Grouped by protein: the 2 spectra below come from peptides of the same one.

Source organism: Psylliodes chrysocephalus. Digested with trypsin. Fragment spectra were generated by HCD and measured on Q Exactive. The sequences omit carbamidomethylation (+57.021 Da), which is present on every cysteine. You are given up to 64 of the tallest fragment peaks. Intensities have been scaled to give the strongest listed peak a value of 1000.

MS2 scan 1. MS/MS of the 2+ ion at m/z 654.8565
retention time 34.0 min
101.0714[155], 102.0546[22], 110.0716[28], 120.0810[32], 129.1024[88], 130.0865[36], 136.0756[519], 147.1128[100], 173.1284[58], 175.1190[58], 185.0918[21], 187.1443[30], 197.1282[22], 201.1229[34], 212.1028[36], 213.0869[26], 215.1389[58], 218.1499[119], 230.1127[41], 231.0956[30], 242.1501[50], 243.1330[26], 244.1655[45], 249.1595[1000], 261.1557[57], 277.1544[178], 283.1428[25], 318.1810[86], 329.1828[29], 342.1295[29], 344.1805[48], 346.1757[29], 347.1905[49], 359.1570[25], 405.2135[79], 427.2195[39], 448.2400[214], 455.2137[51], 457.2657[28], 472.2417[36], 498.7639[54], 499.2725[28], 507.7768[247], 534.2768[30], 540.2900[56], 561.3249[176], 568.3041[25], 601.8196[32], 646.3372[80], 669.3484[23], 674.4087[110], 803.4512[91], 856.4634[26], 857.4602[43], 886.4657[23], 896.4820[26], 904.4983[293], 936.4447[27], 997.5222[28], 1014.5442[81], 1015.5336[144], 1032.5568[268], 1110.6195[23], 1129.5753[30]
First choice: YIQTEIITEAK
Probability: 99%
What each peak is:
147.1128	y1
218.1499	y2
347.1905	y3
448.2400	y4
561.3249	y5
674.4087	y6
803.4512	y7
904.4983	y8
1032.5568	y9
277.1544	b2
405.2135	b3
129.1024	y1-18
130.0865	y1-17
201.1229	y2-17
329.1828	y3-18
1014.5442	y9-18
1015.5336	y9-17
507.7768	y9-18^2
249.1595	a2
646.3372	prec-17^2
187.1443	int(IT-28)
197.1282	int(IT-18)
212.1028	int(QT-18)
213.0869	int(TE-18)
215.1389	int(IT)
230.1127	int(QT)
231.0956	int(TE)
242.1501	int(IQ)
243.1330	int(EI)
344.1805	int(TEI)
359.1570	int(QTE)
457.2657	int(TEII)
472.2417	int(IQTE)
101.0714	imm(Q)
102.0546	imm(E)
136.0756	imm(Y)

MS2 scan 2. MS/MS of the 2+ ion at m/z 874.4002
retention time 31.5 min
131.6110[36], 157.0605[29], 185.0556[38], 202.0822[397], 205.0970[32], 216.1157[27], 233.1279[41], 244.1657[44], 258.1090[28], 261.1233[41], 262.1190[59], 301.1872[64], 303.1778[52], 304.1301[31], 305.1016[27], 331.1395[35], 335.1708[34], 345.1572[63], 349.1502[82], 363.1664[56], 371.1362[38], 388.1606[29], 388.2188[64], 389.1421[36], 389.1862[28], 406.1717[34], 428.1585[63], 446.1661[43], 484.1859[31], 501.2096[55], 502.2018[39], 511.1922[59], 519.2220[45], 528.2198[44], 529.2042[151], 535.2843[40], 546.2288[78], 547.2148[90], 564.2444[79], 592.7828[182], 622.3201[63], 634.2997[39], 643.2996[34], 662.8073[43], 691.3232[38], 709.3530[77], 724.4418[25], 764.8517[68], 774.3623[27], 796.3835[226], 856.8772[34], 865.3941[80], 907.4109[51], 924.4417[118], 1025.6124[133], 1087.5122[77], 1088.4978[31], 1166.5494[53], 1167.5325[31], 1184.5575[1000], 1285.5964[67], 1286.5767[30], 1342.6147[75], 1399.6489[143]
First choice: SNFGGTPYQSSSFSGPK
Probability: 99%
What each peak is:
244.1657	y2
301.1872	y3
388.2188	y4
535.2843	y5
622.3201	y6
709.3530	y7
796.3835	y8
924.4417	y9
1087.5122	y10
1184.5575	y11
592.7828	y11^2
1285.5964	y12
1399.6489	y14
202.0822	b2
349.1502	b3
406.1717	b4
564.2444	b6
907.4109	y9-17
1166.5494	y11-18
1167.5325	y11-17
634.2997	y12-18^2
662.8073	y13-18^2
691.3232	y14-18^2
764.8517	y15-18^2
185.0556	b2-17
331.1395	b3-18
388.1606	b4-18
389.1421	b4-17
446.1661	b5-17
546.2288	b6-18
547.2148	b6-17
865.3941	prec-18^2
205.0970	int(FG)
233.1279	int(PY-28)
261.1233	int(PY)
262.1190	int(NF)
363.1664	int(FGGT)

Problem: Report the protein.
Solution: PDZ and LIM domain protein Zasp (PSYICH_LOCUS8488, A0A9P0CZ39).